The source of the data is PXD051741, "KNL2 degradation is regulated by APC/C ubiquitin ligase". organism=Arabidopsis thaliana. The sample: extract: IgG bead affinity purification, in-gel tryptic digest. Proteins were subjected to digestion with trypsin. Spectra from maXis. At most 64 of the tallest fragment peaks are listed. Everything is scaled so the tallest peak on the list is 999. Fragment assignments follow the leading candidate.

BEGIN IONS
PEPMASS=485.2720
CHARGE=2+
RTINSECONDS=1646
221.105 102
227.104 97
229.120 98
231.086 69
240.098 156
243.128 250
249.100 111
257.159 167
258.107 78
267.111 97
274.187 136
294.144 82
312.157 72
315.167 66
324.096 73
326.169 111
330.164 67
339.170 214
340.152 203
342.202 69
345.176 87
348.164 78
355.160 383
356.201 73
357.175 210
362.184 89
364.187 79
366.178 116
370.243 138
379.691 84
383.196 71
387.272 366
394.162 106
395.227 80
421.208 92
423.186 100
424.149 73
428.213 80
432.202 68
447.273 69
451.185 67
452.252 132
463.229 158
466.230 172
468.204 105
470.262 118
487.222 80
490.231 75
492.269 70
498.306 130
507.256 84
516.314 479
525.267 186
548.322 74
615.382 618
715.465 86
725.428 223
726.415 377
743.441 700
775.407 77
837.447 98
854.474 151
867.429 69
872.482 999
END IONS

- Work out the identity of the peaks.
  274.187,y2 +VR
387.272,y3 +L
516.314,y4 +E
615.382,y5 +V
743.441,y6 +Q
872.482,y7 +E
227.104,b2 +PE
355.160,b3 +Q
257.159,y2-17
370.243,y3-17
498.306,y4-18
725.428,y6-18
726.415,y6-17
854.474,y7-18
229.120,int(VE)
240.098,int(EQ-18)
258.107,int(EQ)
342.202,int(VEL)
357.175,int(EQV)
470.262,int(QVEL)

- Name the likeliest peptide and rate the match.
  PEQVELVR
Confidence: 99%